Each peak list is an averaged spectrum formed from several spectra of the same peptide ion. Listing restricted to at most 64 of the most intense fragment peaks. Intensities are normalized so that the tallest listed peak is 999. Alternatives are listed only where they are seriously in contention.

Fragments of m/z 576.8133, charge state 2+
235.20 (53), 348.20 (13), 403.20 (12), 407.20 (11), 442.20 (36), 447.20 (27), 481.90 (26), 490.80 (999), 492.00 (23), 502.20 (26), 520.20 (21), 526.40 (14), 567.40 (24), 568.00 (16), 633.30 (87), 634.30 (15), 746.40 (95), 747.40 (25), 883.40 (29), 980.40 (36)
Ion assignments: 403.20: y3 | 633.30: y5 | 746.40: y6 | 883.40: y7 | 442.20: y7++ | 980.40: y8 | 490.80: y8++ | 407.20: b4 | 520.20: b5 | 481.90: y8-H2O++ | 634.30: y5 M+1 | 747.40: y6 M+1
Top hit: TAPHIMVVER
Estimated confidence: almost certain
PTMs: none
Theoretical neutral mass: 1151.6121 Da
Explained intensity: 88%
Backbone bonds with an ion: 5 of 9
Protein match: Respiratory nitrate reductase 1 alpha chain (narG, P09152)
Location: 882-891
Organism: Escherichia coli
Residues the ladder does not order: T1-A2, M6-V7, V8-R10

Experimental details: Origin (species): Escherichia coli. Fragmented by CID. Low-resolution MS/MS; allow 0.5 m/z on fragment masses.